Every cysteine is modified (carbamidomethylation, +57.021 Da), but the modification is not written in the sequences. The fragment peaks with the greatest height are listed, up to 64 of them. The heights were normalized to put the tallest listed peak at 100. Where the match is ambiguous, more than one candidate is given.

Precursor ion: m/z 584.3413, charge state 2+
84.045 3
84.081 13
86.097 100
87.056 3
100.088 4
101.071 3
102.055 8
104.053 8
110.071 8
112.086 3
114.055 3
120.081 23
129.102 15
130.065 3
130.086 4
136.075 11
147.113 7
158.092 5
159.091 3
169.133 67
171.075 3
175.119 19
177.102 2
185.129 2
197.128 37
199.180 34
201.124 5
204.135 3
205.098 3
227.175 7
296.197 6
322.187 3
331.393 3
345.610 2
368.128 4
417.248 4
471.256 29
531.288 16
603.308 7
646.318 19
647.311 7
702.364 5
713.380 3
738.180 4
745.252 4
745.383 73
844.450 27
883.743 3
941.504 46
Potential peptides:
1) LLPVVDNLER - confident
Monoisotopic mass: 1166.6659 Da; Precursor mass error: +1.8 ppm; Bond coverage: 7 of 9; Protein match: Protein GrpE (grpE, E6MK01); Location: 88-97; Organism: Pseudoramibacter alactolyticus; Order taken from the database: L8-E9
Ions assigned:
84.045 3 immonium E-H2O
84.081 13 ?
86.097 100 immonium L/I
87.056 3 immonium N
100.088 4 ?
101.071 3 ?
102.055 8 immonium E
104.053 8 ?
110.071 8 ?
112.086 3 immonium R-NH3
114.055 3 ?
120.081 23 ?
129.102 15 ?
130.065 3 ?
130.086 4 ?
136.075 11 ?
147.113 7 ?
158.092 5 y1-NH3
159.091 3 ?
169.133 67 int PV-CO
171.075 3 ?
175.119 19 y1
177.102 2 ?
185.129 2 ?
197.128 37 int PV
199.180 34 a2
201.124 5 ?
204.135 3 ?
205.098 3 ?
227.175 7 b2
296.197 6 int PVV
322.187 3 ?
331.393 3 ?
345.610 2 ?
368.128 4 ?
417.248 4 y3
471.256 29 y8^2+
531.288 16 y4
603.308 7 ?
646.318 19 y5
647.311 7 ?
702.364 5 ?
713.380 3 ?
738.180 4 ?
745.252 4 ?
745.383 73 y6
844.450 27 y7
883.743 3 ?
941.504 46 y8

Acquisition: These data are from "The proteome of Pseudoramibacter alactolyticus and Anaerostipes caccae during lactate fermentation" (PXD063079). The study covers Anaerostipes caccae and Pseudoramibacter alactolyticus. Experimental condition: material: cells; time: mid-exponential phase. Enzyme: trypsin. Instrument and fragmentation method: Q Exactive, HCD.